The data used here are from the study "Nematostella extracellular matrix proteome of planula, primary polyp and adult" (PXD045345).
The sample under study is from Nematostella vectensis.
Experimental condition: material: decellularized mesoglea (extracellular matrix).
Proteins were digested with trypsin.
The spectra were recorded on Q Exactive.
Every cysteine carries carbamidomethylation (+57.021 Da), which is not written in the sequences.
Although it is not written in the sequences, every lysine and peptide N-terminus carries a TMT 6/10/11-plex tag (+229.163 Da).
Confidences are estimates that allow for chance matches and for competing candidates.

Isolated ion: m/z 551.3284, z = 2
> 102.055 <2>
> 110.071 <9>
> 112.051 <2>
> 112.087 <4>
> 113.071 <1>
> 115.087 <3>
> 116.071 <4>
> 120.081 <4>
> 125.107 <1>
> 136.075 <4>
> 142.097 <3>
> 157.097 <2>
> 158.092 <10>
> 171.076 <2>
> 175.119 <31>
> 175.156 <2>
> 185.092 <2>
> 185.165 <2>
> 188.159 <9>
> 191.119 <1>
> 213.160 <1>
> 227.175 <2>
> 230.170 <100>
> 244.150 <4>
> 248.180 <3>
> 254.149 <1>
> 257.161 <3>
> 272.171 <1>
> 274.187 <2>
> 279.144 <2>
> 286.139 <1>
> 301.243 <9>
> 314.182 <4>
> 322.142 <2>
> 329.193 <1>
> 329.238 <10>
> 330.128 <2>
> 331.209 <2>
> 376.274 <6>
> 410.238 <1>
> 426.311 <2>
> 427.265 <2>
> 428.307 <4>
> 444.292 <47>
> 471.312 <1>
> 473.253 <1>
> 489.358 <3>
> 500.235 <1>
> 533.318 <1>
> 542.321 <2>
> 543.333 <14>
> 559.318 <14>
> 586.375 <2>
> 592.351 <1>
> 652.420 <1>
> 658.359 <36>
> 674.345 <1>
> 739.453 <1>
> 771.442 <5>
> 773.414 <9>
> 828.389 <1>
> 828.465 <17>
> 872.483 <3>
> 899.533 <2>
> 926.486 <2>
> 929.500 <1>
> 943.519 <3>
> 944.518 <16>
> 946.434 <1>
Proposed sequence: VVDDLGVR, probability 99%
Modifications: only the fixed ones
Molecular formula: C45[13C]4H85N12[15N]O15
Error: +2.7 ppm
Explained intensity: 74%
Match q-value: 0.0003
Taxon: Nematostella vectensis
Stretches of unproven order: none
Annotation: y_1 (175.119) | y_2 (274.187) | y_3 (331.209) | y_4 (444.292) | y_5 (559.318) | y_6 (674.345) | y_7 (773.414) | b_1 (329.238) | b_2 (428.307) | b_3 (543.333) | b_4 (658.359) | b_5 (771.442) | b_6 (828.465) | y_1-NH3 (158.092) | y_2-NH3 (257.161) | y_3-NH3 (314.182) | y_4-NH3 (427.265) | a_1 (301.243) | prec-H2O^2 (542.321) | internal GV (157.097) | internal DLG (286.139) | internal VDD (330.128) | imm(R-NH3) (112.087) | tag ion (230.170)